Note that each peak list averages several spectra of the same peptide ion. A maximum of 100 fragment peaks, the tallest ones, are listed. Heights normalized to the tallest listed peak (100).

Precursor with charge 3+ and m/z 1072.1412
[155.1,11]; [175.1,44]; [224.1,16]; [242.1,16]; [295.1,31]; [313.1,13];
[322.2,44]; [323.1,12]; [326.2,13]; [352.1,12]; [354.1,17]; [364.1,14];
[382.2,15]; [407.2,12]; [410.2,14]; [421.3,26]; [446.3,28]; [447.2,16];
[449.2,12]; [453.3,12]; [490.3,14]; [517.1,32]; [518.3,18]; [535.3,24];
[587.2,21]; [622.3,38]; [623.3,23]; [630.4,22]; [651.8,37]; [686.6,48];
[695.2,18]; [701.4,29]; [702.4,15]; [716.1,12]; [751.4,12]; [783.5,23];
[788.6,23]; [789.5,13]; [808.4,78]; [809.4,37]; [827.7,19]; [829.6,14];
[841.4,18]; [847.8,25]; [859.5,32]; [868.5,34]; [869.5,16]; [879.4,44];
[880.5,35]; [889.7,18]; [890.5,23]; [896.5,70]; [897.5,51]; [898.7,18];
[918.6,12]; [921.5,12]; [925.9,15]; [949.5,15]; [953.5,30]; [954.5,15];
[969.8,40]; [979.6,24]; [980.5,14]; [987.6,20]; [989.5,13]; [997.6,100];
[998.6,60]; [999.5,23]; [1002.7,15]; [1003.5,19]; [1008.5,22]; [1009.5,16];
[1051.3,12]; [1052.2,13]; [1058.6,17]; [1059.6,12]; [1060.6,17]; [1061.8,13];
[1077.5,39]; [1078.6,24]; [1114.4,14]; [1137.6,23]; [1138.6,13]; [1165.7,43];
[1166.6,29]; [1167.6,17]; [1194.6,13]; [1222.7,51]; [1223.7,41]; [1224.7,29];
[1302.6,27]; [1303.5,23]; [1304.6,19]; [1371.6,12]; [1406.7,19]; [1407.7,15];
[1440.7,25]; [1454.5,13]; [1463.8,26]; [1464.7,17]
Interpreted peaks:
* 175.1 = y1
* 322.2 = y2
* 421.3 = y3
* 535.3 = y4
* 587.2 = b5
* 622.3 = y5
* 751.4 = y6
* 783.5 = b7
* 808.4 = y7
* 809.4 = y7 isotope
* 879.4 = y8
* 896.5 = b8
* 897.5 = b8 isotope
* 979.6 = b9-H2O
* 997.6 = b9
* 998.6 = b9 isotope
* 1008.5 = y9
* 1009.5 = y9 isotope
* 1077.5 = y10-H3PO4 or b10-NH3
* 1137.6 = a11
* 1165.7 = b11
* 1166.6 = b11 isotope
* 1222.7 = b12
* 1223.7 = b12 isotope
* 1302.6 = y12-H3PO4
* 1303.5 = y11
* 1304.6 = y11 isotope
* 1406.7 = b14
* 1407.7 = b14 isotope
* 1463.8 = b15
* 1464.7 = b15 isotope
Leading candidate: TDVDRPVITPAGPSGPSS(ph)PQS(ph)EAGESNVFR
Match confidence: 45%
Not ruled out: TDVDRPVITPAGPSGPS(ph)S(ph)PQSEAGESNVFR [25%]; TDVDRPVITPAGPSGPS(ph)SPQS(ph)EAGESNVFR [20%]

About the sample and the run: Organism(s): Zea mays. Fragmentation type: HCD. Expect fragment mass errors of up to 0.5 m/z.